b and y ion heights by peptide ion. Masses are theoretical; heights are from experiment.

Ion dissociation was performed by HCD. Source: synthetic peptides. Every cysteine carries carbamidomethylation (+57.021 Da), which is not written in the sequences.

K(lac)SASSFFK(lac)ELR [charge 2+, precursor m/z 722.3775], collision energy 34
    175.1190 [53.0%] [y1]
    288.1554 [36.2%] [b2]
    288.2030 [23.9%] [y2]
    359.1925 [31.4%] [b3]
    417.2456 [11.1%] [y3]
    617.3617 [16.7%] [y4]
    635.3217 [5.2%] [b10(2+)]
    764.4301 [28.6%] [y5]
    911.4985 [31.5%] [y6]
    998.5306 [47.5%] [y7]
    1085.5626 [66.1%] [y8]
    1156.5997 [100.0%] [y9]
    1243.6317 [86.3%] [y10]

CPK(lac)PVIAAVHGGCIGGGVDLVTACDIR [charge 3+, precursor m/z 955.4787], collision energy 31
    175.1190 [100.0%] [y1]
    288.2030 [47.7%] [y2]
    601.8212 [1.7%] [b11(2+)]
    630.3319 [18.8%] [b12(2+)]
    634.2977 [1.2%] [y5]
    654.3279 [2.1%] [b5]
    666.8325 [0.9%] [y13(2+)]
    823.9107 [12.9%] [b16(2+)]
    978.4749 [2.2%] [y19(2+)]
    1151.5878 [8.5%] [b23(2+)]
    1202.6350 [1.3%] [b11]
    1218.6147 [4.9%] [y11]
    1275.6361 [6.7%] [y12]
    1289.1166 [1.5%] [b25(2+)]
    1332.6576 [9.1%] [y13]
    1419.6871 [6.2%] [b13]
    1589.7927 [4.6%] [b15]
    1646.8141 [9.7%] [b16]
    1917.9309 [1.7%] [b19]

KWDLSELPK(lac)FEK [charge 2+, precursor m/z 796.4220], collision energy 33
    147.1128 [15.2%] [y1]
    276.1554 [8.3%] [y2]
    315.1815 [8.4%] [b2]
    417.2420 [3.1%] [y6(2+)]
    423.2238 [22.6%] [y3]
    430.2085 [16.1%] [b3]
    543.2925 [7.8%] [b4]
    623.3399 [4.0%] [y4]
    630.3246 [2.8%] [b5]
    720.3926 [100.0%] [y5]
    759.3672 [7.4%] [b6]
    833.4767 [21.4%] [y6]
    872.4512 [17.5%] [b7]
    962.5193 [9.4%] [y7]
    1049.5514 [36.6%] [y8]
    1162.6354 [20.4%] [y9]
    1169.6201 [7.1%] [b9]
    1277.6624 [36.5%] [y10]
    1316.6885 [2.8%] [b10]
    1445.7311 [3.3%] [b11]
    1463.7417 [20.3%] [y11]

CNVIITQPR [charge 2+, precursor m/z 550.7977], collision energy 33
    175.1190 [20.1%] [y1]
    272.1717 [17.0%] [y2]
    275.0808 [66.2%] [b2]
    374.1493 [47.5%] [b3]
    400.2303 [5.6%] [y3]
    487.2333 [5.8%] [b4]
    501.2780 [36.7%] [y4]
    614.3621 [89.3%] [y5]
    727.4461 [100.0%] [y6]
    826.5145 [43.5%] [y7]
    940.5574 [7.9%] [y8]

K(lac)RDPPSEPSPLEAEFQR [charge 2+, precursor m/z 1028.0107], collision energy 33
    175.1190 [21.8%] [y1]
    357.2245 [6.7%] [b2]
    472.2514 [100.0%] [b3]
    650.3256 [8.9%] [y5]
    792.3887 [6.8%] [y14(2+)]
    882.4316 [11.3%] [b7]
    1173.5898 [23.3%] [y10]
    1389.6644 [5.5%] [y12]
    1405.6958 [6.6%] [b12]
    1583.7700 [53.0%] [y14]
    1605.7755 [5.4%] [b14]

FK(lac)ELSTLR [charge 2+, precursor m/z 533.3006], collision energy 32
    175.1190 [34.3%] [y1]
    288.2030 [17.2%] [y2]
    348.1918 [32.5%] [b2]
    389.2507 [5.9%] [y3]
    459.7664 [10.8%] [y7(2+)]
    476.2827 [23.9%] [y4]
    477.2344 [15.6%] [b3]
    589.3668 [38.0%] [y5]
    590.3184 [1.4%] [b4]
    677.3505 [0.1%] [b5]
    718.4094 [100.0%] [y6]
    778.3981 [0.1%] [b6]
    918.5255 [15.8%] [y7]

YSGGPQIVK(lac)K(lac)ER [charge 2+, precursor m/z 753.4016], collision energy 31
    175.1190 [21.7%] [y1]
    251.1026 [11.3%] [b2]
    304.1616 [19.3%] [y2]
    308.1241 [2.8%] [b3]
    365.1456 [6.8%] [b4]
    462.1983 [0.9%] [b5]
    504.2776 [29.4%] [y3]
    522.8060 [1.7%] [y7(2+)]
    571.3324 [49.8%] [y8(2+)]
    590.2569 [10.0%] [b6]
    599.8431 [4.7%] [y9(2+)]
    628.3539 [2.1%] [y10(2+)]
    671.8699 [2.6%] [y11(2+)]
    703.3409 [5.1%] [b7]
    704.3937 [62.3%] [y4]
    802.4094 [1.3%] [b8]
    803.4622 [100.0%] [y5]
    916.5462 [39.5%] [y6]
    1002.5255 [0.2%] [b9]
    1044.6047 [14.3%] [y7]
    1141.6576 [19.3%] [y8]
    1198.6790 [6.4%] [y9]
    1255.7004 [12.5%] [y10]
    1331.6842 [0.1%] [b11]
    1342.7325 [7.3%] [y11]

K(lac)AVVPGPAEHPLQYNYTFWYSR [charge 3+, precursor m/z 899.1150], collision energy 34
    175.1190 [11.7%] [y1]
    213.1108 [2.1%] [y3(2+)]
    262.1510 [2.2%] [y2]
    272.1605 [52.1%] [b2]
    371.2289 [100.0%] [b3]
    425.2143 [3.2%] [y3]
    470.2973 [5.7%] [b4]
    611.2936 [4.3%] [y4]
    758.3621 [1.9%] [y5]
    819.3910 [2.2%] [y12(2+)]
    859.4097 [5.5%] [y6]
    887.9205 [4.7%] [y13(2+)]
    969.4915 [3.2%] [b17(2+)]
    1022.4730 [4.5%] [y7]
    1036.4867 [5.9%] [y16(2+)]
    1064.9974 [3.7%] [y17(2+)]
    1113.5238 [43.7%] [y18(2+)]
    1136.5160 [4.6%] [y8]
    1163.0580 [3.1%] [y19(2+)]
    1299.5793 [7.4%] [y9]
    1427.6378 [6.0%] [y10]
    1540.7219 [5.1%] [y11]
    1637.7747 [43.8%] [y12]
    1774.8336 [6.8%] [y13]
    1903.8762 [2.5%] [y14]

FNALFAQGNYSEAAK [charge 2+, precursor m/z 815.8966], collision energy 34
    147.1128 [29.4%] [y1]
    218.1499 [15.8%] [y2]
    262.1186 [94.2%] [b2]
    289.1870 [10.4%] [y3]
    333.1557 [100.0%] [b3]
    505.2617 [25.5%] [y5]
    839.3893 [28.4%] [y8]
    967.4479 [24.0%] [y9]
    1038.4851 [18.6%] [y10]
    1185.5535 [13.2%] [y11]

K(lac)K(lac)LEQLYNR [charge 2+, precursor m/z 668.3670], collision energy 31
    175.1190 [19.3%] [y1]
    289.1619 [14.5%] [y2]
    322.1867 [0.4%] [b4(2+)]
    386.2160 [1.2%] [b5(2+)]
    401.2395 [45.0%] [b2]
    452.2252 [15.9%] [y3]
    468.2509 [0.7%] [y7(2+)]
    514.3235 [19.2%] [b3]
    524.2897 [0.1%] [b7(2+)]
    565.3093 [14.0%] [y4]
    568.3090 [1.9%] [y8(2+)]
    581.3112 [0.5%] [b8(2+)]
    643.3661 [5.1%] [b4]
    693.3679 [24.1%] [y5]
    771.4247 [2.1%] [b5]
    822.4105 [41.8%] [y6]
    884.5088 [2.5%] [b6]
    935.4945 [100.0%] [y7]
    1047.5721 [0.5%] [b7]
    1135.6106 [21.2%] [y8]
    1161.6150 [0.1%] [b8]